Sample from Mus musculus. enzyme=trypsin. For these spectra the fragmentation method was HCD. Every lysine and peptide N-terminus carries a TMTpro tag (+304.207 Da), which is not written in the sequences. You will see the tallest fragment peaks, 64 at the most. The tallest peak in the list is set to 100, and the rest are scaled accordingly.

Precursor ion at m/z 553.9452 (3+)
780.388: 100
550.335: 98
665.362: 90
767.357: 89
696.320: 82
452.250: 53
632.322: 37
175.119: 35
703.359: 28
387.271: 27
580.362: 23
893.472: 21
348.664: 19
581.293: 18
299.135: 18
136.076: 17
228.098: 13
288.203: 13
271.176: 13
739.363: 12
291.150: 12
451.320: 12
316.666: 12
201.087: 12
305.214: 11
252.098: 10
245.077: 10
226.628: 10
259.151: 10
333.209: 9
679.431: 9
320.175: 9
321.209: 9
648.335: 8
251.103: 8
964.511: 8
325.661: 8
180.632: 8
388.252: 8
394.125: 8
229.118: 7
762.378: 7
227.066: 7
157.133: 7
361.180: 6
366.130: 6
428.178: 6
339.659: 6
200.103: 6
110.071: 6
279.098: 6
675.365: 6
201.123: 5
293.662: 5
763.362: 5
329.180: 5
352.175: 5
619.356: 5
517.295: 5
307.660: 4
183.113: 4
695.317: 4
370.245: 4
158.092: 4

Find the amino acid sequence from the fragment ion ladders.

The neutral mass calculated from the precursor m/z 553.9452 and charge 3+ is 1658.814 Da.

y series (read from the C-terminus; start 19.018, water plus a proton):
y1 175.119: +156.101 = R
y2 288.203: +113.084 = L/I
y3 387.271: +99.068 = V
y4 550.335: +163.064 = Y
y5 665.362: +115.027 = perhaps D
y6 780.388: +115.026 = D
y7 893.472: +113.084 = L/I
y8 964.511: +71.039 = A
Between the last y ion and the whole peptide (MH+): 695.31 = residues not identified by this step

b ions read from the N-terminal end; the starting point is a proton (1.007):
b1 452.250: +451.243 = M(+15.99) with the terminal +304.21
b2 581.293: +129.043 = E
b3 696.320: +115.027 = D
b4 767.357: +71.037 = A

Together the steps give M(+15.99)EDALD[gap 115.027]YVLR, with each open stretch written as its mass. L = Leu or Ile.

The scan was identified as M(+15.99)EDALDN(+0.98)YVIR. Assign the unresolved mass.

The gap of 115.027 is N(+0.98), calculated 115.027.
Whole peptide: calculated 1658.815 Da, measured 1658.814.

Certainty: very high
Identified fragments: 175.119 = y1 +R | 288.203 = y2 +I | 387.271 = y3 +V | 550.335 = y4 +Y | 665.362 = y5 +N(+0.98) | 780.388 = y6 +D | 893.472 = y7 +L | 964.511 = y8 +A | 452.250 = b1 +M(+15.99) | 581.293 = b2 +E | 696.320 = b3 +D | 767.357 = b4 +A | 158.092 = y1-NH3 | 271.176 = y2-NH3 | 370.245 = y3-NH3 | 648.335 = y5-NH3 | 762.378 = y6-H2O | 763.362 = y6-NH3 | 517.295 = b2-CH4SO | 632.322 = b3-CH4SO | 703.359 = b4-CH4SO | 739.363 = a4 | 201.123 = int(LD-CO) | 227.066 = int(ED-H2O) | 229.118 = int(LD) | 245.077 = int(ED) | 251.103 = int(N(+0.98)Y-CO) | 279.098 = int(N(+0.98)Y) | 394.125 = int(DN(+0.98)Y) | 136.076 = imm Y | 305.214 = whole tag